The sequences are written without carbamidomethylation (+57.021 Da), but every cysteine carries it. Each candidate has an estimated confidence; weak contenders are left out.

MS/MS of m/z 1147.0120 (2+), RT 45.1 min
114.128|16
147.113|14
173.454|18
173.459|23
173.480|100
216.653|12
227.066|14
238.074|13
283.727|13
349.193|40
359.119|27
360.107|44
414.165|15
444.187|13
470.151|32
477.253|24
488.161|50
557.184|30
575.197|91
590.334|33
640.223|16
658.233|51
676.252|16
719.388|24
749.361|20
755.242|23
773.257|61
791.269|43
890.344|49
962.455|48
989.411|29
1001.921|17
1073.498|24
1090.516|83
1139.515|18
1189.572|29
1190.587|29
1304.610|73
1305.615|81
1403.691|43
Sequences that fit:
#1 (+42.01)-SDDQSTDVVDVQDQELQAMK - confident, 99%
Calculated monoisotopic mass: 2292.0064 Da
Precursor error: +1.3 ppm
Bonds covered: 15 of 19
Organism: Schizosaccharomyces japonicus
Observed mass: 2292.009 Da
Stretches of unproven order: S1-D3, D13-Q14, A18-M19
Fragment annotation: {"b5": 575.20, "y9": 1090.52, "y11 iso1": 1305.62, "y11": 1304.61, "b7-18": 773.26, "b6-18": 658.23, "b4": 488.16, "b8": 890.34, "y8": 962.46, "b3": 360.11, "b7": 791.27, "y12": 1403.69, "y3": 349.19, "y5": 590.33, "b4-18": 470.15, "b5-18": 557.18, "b9": 989.41, "y10": 1189.57, "int DDQ": 359.12, "y9-17": 1073.50, "y6": 719.39, "y4": 477.25, "b6": 676.25, "b2-18": 227.07, "y1": 147.11}

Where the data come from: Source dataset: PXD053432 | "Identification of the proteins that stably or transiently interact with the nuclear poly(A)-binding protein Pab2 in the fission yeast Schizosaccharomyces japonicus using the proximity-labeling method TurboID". The sample derives from Schizosaccharomyces japonicus. Recorded for this sample: material: vegetative cells; genotype: Pab2-TurboID fusion; treatment: bait: Pab2-TurboID proximity labeling; extract: streptavidin enrichment of biotinylated proteins. Protein digestion was performed with trypsin. Fragmentation by HCD; spectra measured on Orbitrap Fusion.